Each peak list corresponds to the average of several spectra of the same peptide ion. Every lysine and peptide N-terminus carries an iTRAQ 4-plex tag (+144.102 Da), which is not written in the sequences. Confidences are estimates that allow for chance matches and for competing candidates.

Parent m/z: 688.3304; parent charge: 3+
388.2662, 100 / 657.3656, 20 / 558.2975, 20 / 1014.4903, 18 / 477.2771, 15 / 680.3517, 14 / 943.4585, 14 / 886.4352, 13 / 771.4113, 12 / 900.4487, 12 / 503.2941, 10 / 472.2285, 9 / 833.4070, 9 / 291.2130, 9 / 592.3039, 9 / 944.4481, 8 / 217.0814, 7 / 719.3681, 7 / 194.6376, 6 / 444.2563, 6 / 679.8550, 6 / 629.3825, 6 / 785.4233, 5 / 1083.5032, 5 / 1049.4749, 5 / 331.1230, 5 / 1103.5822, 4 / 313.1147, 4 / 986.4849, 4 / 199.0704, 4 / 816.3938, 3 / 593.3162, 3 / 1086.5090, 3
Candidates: {"LGENVNDGASENSEDPK": "99%"}
Modifications: only the fixed ones; Chemical formula: C78[13C]6H135N23[15N]2O35; Cleavages seen: 12 of 16; Order not shown by the fragments: L1-E3, S10-E11, S13-E14
Explained peaks:
  194.6376 y2^2
  199.0704 internal-SE-H2O
  217.0814 internal-SE
  291.2130 y1
  313.1147 internal-SEN-H2O
  331.1230 internal-SEN
  388.2662 y2
  444.2563 b3
  503.2941 y3
  558.2975 b4
  657.3656 b5
  719.3681 y5
  771.4113 b6
  816.3938 y6-NH3
  833.4070 y6
  886.4352 b7
  943.4585 b8
  944.4481 y7-H2O
  986.4849 a9
  1014.4903 b9
  1049.4749 y8
  1083.5032 b10-H2O

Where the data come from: Derived from Plasmodium falciparum. Ions fragmented via HCD.